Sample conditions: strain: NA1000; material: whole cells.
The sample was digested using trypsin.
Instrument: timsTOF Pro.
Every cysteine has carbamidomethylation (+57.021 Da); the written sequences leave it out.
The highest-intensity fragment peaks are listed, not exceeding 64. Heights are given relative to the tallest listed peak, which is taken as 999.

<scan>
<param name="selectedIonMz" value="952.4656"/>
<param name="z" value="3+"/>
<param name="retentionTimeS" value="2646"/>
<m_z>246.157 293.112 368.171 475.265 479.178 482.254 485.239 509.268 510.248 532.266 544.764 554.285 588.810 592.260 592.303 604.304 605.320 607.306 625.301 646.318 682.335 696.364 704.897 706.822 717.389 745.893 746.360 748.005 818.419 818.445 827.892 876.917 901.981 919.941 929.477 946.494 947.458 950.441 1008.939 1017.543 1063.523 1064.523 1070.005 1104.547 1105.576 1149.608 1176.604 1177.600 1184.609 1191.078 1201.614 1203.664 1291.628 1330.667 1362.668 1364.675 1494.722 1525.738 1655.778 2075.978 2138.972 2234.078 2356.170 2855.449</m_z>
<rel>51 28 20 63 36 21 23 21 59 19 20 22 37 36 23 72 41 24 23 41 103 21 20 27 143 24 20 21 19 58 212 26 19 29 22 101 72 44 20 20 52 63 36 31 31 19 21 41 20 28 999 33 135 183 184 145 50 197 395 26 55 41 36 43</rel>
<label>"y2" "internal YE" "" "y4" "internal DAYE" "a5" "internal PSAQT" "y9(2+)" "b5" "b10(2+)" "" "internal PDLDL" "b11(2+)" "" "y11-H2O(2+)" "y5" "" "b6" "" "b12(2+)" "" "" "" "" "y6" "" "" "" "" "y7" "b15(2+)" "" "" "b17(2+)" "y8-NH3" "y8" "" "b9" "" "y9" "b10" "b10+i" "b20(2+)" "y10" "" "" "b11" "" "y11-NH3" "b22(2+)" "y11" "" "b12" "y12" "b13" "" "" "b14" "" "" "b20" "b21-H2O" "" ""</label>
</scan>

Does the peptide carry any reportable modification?
None.

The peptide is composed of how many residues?
Its length is 26 residues.

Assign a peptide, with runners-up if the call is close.
AHGPFPDLDLIDAYEPSAQTLETQAR [99%]

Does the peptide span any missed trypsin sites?
It has none.